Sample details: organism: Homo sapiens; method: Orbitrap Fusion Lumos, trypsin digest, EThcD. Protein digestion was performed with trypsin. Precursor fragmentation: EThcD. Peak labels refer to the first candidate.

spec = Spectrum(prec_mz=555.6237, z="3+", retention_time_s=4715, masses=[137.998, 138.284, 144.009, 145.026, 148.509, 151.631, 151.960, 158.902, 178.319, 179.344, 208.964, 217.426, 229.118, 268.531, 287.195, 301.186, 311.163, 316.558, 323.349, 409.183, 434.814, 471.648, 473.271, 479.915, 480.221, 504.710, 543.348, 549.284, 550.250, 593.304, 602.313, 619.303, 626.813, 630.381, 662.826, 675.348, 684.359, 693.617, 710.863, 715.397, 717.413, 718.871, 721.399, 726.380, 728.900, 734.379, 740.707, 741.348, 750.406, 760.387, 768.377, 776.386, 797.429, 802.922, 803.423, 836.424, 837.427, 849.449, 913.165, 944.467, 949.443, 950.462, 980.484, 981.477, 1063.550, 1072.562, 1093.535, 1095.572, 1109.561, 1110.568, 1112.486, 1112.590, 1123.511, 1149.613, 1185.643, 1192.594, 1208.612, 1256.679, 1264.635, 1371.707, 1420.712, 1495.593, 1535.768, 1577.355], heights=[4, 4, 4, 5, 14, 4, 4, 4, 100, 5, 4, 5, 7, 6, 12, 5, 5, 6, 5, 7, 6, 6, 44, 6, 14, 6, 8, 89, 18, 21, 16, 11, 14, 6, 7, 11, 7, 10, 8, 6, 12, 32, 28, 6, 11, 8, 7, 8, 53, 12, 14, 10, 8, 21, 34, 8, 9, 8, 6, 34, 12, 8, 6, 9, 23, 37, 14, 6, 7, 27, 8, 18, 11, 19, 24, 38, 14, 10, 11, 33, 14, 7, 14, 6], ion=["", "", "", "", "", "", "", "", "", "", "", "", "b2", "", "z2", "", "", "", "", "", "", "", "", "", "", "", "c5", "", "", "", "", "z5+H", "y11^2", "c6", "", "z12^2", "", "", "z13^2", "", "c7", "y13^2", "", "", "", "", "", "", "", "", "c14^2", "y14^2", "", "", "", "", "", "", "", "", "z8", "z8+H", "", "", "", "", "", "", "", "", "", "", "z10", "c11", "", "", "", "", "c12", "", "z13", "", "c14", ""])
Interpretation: IDAILSSMSITDDRK
ID confidence: 0.99
Calculated mass: 1663.8451 Da; Mass error: +2.5 ppm; Share of listed intensity explained: 19%; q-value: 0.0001; Precursor neutral mass: 1663.849 Da